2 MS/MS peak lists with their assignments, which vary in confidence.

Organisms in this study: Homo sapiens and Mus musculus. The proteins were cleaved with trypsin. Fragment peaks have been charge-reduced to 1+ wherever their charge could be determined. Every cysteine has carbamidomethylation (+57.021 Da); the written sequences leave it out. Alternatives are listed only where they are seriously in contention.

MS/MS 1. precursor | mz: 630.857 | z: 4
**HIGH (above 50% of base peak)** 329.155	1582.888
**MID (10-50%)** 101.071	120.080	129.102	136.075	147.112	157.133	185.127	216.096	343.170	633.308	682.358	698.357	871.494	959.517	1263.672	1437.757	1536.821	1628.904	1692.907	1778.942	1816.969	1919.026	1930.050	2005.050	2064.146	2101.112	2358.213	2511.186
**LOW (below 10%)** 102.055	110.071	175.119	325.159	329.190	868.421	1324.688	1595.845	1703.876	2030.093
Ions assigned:
175.119  y1 +R
871.494  y7
2064.146  y18
185.127  b2 +LA
1437.757  b14
1536.821  b15 +V
1778.942  b17 +IE
157.133  a2
216.096  int ASG
101.071  immonium Q
102.055  immonium E
110.071  immonium H
136.075  immonium Y
First choice: LASGQPVGLRHTGYVIELQNIVR
Confidence: 85%
Alternatives: none
PTMs: none
Calculated monoisotopic mass: 2519.3972 Da
Bond coverage: 7 of 22
Protein: Glutamine--tRNA ligase (Qars1, Q8BML9)
Position in protein: 630-652
Observed mass: 2519.399 Da
Order taken from the database: L1-A2, S3-Q5, P6-Y14, L18-V22

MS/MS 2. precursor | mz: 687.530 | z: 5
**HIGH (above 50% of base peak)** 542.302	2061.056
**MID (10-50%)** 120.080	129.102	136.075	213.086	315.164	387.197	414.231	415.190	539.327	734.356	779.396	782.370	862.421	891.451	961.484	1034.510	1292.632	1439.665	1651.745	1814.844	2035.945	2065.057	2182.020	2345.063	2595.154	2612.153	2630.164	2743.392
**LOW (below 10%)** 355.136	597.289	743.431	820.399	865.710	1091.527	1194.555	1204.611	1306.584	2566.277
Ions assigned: none
First choice: unassigned
Observed mass: 3432.614 Da